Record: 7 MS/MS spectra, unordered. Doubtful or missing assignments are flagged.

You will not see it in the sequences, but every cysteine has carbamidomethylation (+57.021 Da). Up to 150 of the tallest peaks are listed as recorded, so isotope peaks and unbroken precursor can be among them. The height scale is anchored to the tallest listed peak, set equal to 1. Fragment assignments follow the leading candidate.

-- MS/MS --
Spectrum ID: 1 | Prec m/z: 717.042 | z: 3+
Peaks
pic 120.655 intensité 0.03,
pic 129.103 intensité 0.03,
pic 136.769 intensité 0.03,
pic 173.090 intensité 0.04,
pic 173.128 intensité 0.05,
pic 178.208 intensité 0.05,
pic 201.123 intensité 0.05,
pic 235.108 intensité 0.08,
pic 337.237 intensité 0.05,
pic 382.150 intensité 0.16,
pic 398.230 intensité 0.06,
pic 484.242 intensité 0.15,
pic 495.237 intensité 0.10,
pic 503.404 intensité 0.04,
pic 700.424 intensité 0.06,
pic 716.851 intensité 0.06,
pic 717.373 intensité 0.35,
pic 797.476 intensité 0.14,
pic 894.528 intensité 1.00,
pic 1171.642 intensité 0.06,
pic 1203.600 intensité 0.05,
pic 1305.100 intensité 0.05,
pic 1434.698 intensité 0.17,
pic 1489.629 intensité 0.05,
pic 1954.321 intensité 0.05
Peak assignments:
| m/z | ion |
|---|---|
| 700.424 | y6 |
| 797.476 | y7 +P |
| 894.528 | y8 +P |
| 484.242 | b5 |
| 129.103 | y1-H2O |
First choice: SPEAVPMETEALPPPLETIK
Chance of being right: 60%
Lower-ranked matches: something unlisted, probability 40%
Neutral mass: 2148.104 Da

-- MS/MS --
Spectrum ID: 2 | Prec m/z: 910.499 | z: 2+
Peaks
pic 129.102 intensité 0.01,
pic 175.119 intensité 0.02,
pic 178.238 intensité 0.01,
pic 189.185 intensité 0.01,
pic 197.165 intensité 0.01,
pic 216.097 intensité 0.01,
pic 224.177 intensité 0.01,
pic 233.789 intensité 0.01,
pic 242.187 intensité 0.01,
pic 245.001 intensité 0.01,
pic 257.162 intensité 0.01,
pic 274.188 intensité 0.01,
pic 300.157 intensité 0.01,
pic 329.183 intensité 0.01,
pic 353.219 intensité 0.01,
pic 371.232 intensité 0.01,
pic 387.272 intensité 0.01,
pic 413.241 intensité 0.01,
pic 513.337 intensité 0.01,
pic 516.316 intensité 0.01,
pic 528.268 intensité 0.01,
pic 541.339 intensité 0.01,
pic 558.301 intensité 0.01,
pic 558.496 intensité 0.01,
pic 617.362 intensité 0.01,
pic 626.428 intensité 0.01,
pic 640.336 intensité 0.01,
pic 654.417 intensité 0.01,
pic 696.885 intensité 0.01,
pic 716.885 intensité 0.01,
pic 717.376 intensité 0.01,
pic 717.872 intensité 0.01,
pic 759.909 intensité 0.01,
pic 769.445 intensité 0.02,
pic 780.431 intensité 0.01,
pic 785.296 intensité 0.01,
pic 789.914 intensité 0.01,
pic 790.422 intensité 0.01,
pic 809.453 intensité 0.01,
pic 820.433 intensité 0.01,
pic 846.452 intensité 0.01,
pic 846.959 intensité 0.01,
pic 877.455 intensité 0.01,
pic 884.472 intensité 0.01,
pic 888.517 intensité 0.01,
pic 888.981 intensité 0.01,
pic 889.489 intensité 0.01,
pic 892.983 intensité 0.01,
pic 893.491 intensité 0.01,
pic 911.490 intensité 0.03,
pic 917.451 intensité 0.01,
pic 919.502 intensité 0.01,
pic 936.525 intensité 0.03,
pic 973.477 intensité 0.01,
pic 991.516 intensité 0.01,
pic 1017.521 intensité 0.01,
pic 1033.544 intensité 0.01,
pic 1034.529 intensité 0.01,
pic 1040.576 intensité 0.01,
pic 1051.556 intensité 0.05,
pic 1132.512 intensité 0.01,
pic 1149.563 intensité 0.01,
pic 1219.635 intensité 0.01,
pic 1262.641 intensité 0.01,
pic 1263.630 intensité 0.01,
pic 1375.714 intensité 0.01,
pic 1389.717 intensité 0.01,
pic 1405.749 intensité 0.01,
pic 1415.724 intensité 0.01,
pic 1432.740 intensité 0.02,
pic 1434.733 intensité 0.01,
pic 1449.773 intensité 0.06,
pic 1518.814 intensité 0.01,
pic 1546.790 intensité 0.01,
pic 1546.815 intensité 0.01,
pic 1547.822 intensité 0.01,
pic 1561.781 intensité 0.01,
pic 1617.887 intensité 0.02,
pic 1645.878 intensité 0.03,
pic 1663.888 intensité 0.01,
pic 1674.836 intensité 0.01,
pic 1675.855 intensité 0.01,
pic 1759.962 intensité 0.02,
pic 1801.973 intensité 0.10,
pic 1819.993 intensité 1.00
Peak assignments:
| m/z | ion |
|---|---|
| 175.119 | y1 +R |
| 274.188 | y2 +V |
| 387.272 | y3 +L |
| 516.316 | y4 +E |
| 617.362 | y5 +T |
| 780.431 | y6 +Y |
| 936.525 | y7 +R |
| 1051.556 | y8 +D |
| 640.336 | y10^2 +LD |
| 696.885 | y11^2 +I |
| 1449.773 | y12 +G |
| 789.914 | y13^2 +E |
| 846.452 | y14^2 +L |
| 242.187 | b2 +KL |
| 371.232 | b3 +E |
| 541.339 | b5 +GI |
| 654.417 | b6 +L |
| 769.445 | b7 +D |
| 884.472 | b8 +D |
| 1040.576 | b9 +R |
| 717.376 | b12^2 +YTE |
| 1546.815 | b13 +L |
| 1645.878 | b14 +V |
| 257.162 | y2-NH3 |
| 919.502 | y7-NH3 |
| 1033.544 | y8-H2O |
| 1034.529 | y8-NH3 |
| 1149.563 | y9-NH3 |
| 1262.641 | y10-NH3 |
| 1375.714 | y11-NH3 |
| 1432.740 | y12-NH3 |
| 1561.781 | y13-NH3 |
| 224.177 | b2-H2O |
| 353.219 | b3-H2O |
| 1415.724 | b12-H2O |
| 513.337 | a5 |
| 626.428 | a6 |
| 1518.814 | a13 |
| 1617.887 | a14 |
| 1819.993 | p |
| 717.872 | b12^2 isotope |
| 790.422 | y13^2 isotope |
| 846.959 | y14^2 isotope |
| 1547.822 | b13 isotope |
First choice: KLEGILDDRYTELVR
Chance of being right: 90%
Lower-ranked matches: n/a
Modifications: none; Species: Trichoplusia ni; Neutral mass: 1818.983 Da

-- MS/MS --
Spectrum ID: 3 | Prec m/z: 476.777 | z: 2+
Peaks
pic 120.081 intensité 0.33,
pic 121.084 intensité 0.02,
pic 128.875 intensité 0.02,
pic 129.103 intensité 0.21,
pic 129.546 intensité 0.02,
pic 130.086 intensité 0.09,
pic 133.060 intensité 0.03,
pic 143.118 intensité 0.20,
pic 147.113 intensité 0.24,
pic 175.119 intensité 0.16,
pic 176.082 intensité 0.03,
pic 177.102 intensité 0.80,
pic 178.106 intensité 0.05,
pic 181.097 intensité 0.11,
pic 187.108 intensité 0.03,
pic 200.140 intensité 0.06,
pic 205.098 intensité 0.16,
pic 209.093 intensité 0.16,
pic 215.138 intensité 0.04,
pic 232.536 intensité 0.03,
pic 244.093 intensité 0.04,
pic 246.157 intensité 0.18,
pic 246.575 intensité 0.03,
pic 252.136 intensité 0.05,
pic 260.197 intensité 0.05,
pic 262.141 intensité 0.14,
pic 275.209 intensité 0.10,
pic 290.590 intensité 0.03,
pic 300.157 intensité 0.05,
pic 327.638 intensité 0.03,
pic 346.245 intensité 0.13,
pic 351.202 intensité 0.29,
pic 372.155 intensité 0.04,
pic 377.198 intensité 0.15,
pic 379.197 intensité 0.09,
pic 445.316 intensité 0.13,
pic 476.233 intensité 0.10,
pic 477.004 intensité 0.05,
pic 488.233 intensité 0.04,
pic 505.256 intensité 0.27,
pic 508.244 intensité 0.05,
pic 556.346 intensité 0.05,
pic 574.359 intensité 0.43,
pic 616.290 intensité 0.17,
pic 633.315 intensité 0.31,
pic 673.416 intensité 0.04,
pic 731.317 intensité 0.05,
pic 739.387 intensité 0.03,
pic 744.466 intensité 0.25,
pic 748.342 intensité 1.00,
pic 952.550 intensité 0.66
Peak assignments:
| m/z | ion |
|---|---|
| 147.113 | y1 +K |
| 275.209 | y2 +K |
| 346.245 | y3 +A |
| 445.316 | y4 +V |
| 574.359 | y5 +E |
| 673.416 | y6 +V |
| 744.466 | y7 +A |
| 209.093 | b2 +[Gln->pyro-Glu]-QP |
| 379.197 | b4 +AV |
| 508.244 | b5 +E |
| 129.103 | y1-H2O |
| 130.086 | y1-NH3 |
| 556.346 | y5-H2O |
| 181.097 | a2 |
| 252.136 | a3 |
| 351.202 | a4 |
| 952.550 | p |
| 300.157 | int. AVE |
First choice: [Gln->pyro-Glu]-QPAVEVAKK
Chance of being right: 99%
Lower-ranked matches: n/a
Modifications: cyclisation to pyroglutamate on the N-terminus; Species: Trichoplusia ni; Neutral mass: 951.539 Da

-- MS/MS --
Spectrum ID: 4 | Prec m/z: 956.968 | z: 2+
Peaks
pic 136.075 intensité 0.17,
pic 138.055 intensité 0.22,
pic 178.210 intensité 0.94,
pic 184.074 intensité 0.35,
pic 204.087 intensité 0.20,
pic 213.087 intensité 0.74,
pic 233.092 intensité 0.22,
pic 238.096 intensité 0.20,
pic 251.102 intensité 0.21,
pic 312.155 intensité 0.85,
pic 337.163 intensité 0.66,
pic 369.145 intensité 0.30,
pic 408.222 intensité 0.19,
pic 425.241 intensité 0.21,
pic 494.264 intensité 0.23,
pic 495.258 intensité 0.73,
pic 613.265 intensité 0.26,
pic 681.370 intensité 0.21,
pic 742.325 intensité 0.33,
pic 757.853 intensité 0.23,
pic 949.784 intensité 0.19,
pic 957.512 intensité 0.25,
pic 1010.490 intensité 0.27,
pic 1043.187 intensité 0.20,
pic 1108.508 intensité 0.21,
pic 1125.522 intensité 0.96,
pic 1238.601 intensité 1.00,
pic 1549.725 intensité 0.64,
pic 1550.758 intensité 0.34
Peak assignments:
| m/z | ion |
|---|---|
| 408.222 | y3 +NFK |
| 495.258 | y4 +S |
| 681.370 | y6 +SV |
| 1010.490 | y9 +NNT |
| 1125.522 | y10 +D |
| 1238.601 | y11 +L |
| 1549.725 | y14 +PDV |
| 251.102 | b2 +YS |
| 1108.508 | y10-NH3 |
| 233.092 | b2-H2O |
| 213.087 | int. PD |
| 312.155 | int. PDV |
| 425.241 | int. LPDV |
| 136.075 | Imm-Y |
First choice: YSLPDVLDNNTSVSNFK
Chance of being right: 99%
Lower-ranked matches: n/a
Modifications: none; Species: Trichoplusia ni; Neutral mass: 1911.921 Da

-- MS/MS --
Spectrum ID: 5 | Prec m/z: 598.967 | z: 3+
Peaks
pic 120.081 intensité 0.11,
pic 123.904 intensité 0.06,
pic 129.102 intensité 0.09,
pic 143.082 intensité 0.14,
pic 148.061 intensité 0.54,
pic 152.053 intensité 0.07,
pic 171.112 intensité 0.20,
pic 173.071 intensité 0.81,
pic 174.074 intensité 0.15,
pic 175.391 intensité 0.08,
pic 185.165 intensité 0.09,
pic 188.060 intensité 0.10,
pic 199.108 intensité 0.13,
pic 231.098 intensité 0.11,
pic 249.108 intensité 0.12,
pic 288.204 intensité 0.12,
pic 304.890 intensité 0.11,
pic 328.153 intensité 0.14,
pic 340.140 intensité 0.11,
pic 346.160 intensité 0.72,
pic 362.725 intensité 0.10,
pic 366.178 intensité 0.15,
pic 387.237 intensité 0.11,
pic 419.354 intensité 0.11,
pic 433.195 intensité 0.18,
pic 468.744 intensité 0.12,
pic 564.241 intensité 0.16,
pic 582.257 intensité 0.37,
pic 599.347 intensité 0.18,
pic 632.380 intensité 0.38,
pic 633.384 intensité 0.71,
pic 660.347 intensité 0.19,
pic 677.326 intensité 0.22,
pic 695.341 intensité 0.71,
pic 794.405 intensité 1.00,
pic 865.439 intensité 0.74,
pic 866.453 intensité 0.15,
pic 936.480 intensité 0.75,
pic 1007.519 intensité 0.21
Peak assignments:
| m/z | ion |
|---|---|
| 148.061 | y1 +E |
| 249.108 | y2 +T |
| 346.160 | y3 +P |
| 433.195 | y4 +S |
| 366.178 | b3 +DIH |
| 582.257 | b5 +DT |
| 695.341 | b6 +L |
| 794.405 | b7 +V |
| 865.439 | b8 +A |
| 936.480 | b9 +A |
| 468.744 | b9^2 |
| 1007.519 | b10 +A |
| 231.098 | y2-H2O |
| 328.153 | y3-H2O |
| 564.241 | b5-H2O |
| 677.326 | b6-H2O |
| 143.082 | int. AA |
| 171.112 | int. VA |
| 199.108 | int. PT |
First choice: DIHDTLVAAAQNISPTE
Chance of being right: 99%
Lower-ranked matches: n/a
Modifications: none; Neutral mass: 1793.879 Da

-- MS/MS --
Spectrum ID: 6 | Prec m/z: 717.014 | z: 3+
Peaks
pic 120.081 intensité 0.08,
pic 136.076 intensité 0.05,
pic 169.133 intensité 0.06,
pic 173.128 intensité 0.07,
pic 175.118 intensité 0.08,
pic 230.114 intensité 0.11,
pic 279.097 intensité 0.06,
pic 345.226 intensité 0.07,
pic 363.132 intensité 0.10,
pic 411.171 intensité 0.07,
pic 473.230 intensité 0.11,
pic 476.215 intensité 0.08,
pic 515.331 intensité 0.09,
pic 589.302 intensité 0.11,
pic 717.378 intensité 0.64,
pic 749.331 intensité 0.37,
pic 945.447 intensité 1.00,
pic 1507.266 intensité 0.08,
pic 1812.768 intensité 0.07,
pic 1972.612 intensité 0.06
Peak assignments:
| m/z | ion |
|---|---|
| 175.118 | y1 +R |
| 345.226 | y3 +IG |
| 749.331 | y6 +CED |
| 945.447 | y8 +PV |
| 473.230 | y8^2 |
| 363.132 | b3 +TNM[Oxidation] |
| 476.215 | b4 +L |
| 589.302 | b5 +L |
First choice: TNM[Oxidation]LLQLDGTTPVCEDIGR
Chance of being right: 90%
Lower-ranked matches: n/a
Modifications: oxidation on M3; Neutral mass: 2148.020 Da

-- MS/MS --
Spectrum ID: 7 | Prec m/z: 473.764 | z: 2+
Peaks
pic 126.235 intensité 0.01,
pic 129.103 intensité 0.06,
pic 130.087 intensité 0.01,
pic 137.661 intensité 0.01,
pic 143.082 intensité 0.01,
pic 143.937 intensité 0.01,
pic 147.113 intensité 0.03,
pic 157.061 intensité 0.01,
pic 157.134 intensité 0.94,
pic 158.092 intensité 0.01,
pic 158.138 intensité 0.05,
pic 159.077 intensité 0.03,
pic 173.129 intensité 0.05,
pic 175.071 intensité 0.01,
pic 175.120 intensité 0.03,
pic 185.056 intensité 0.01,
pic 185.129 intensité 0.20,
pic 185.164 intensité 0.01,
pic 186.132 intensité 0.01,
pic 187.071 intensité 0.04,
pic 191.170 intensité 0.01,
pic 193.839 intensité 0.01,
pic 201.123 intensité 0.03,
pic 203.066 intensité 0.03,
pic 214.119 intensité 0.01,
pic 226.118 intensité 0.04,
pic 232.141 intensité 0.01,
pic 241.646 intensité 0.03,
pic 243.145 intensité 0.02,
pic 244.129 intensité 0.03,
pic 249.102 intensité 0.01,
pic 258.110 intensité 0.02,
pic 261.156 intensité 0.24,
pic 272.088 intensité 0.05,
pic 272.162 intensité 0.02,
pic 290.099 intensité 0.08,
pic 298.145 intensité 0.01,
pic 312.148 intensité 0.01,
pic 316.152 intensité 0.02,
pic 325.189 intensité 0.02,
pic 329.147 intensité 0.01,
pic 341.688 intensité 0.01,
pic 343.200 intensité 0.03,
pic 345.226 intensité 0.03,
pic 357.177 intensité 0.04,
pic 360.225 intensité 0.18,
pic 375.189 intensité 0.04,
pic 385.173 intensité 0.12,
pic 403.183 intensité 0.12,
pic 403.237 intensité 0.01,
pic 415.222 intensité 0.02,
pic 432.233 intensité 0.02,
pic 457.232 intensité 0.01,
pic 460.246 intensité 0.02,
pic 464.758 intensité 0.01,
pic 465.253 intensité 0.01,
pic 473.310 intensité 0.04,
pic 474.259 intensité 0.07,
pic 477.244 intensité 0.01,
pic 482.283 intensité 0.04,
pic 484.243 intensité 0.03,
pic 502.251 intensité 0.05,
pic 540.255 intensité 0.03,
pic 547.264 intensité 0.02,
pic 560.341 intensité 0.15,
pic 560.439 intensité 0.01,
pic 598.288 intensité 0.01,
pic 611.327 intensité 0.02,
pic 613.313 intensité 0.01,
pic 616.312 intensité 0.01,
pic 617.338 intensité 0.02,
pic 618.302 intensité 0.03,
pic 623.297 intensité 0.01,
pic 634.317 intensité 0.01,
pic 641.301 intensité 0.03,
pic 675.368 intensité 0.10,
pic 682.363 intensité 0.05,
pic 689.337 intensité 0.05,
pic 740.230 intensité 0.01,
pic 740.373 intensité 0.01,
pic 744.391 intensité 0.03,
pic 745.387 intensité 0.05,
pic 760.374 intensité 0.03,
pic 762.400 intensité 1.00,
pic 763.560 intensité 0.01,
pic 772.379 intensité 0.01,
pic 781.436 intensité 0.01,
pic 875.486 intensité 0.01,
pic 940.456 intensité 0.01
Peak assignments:
| m/z | ion |
|---|---|
| 147.113 | y1 +K |
| 261.156 | y2 +N |
| 360.225 | y3 +V |
| 560.341 | y5 +SI |
| 675.368 | y6 +D |
| 762.400 | y7 +S |
| 875.486 | y8 +I |
| 185.129 | b2 +AI |
| 272.162 | b3 +S |
| 129.103 | y1-H2O |
| 130.087 | y1-NH3 |
| 243.145 | y2-H2O |
| 244.129 | y2-NH3 |
| 343.200 | y3-NH3 |
| 744.391 | y7-H2O |
| 157.134 | a2 |
| 464.758 | p-H2O^2 |
| 465.253 | p-NH3^2 |
| 173.129 | int. IS-CO |
| 175.071 | int. SD-CO |
| 185.056 | int. SD-H2O |
| 201.123 | int. IS |
| 203.066 | int. SD |
| 214.119 | int. VN |
| 272.088 | int. SDS-H2O |
| 290.099 | int. SDS |
| 316.152 | int. ISD |
| 403.183 | int. ISDS |
| 415.222 | int. DSIV |
| 158.138 | a2 isotope |
| 186.132 | b2 isotope |
First choice: AISDSIVNK
Chance of being right: 99%
Lower-ranked matches: n/a
Modifications: none; Species: Trichoplusia ni; Neutral mass: 945.513 Da

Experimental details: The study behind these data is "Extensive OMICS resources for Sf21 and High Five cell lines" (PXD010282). Species listed for the study: Spodoptera frugiperda and Trichoplusia ni. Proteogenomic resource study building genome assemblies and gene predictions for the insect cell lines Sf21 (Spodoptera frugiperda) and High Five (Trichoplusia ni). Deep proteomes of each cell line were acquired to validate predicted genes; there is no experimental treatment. The sample was digested using trypsin. Processing: isotope clusters collapsed and converted to charge 1; other peaks left as measured.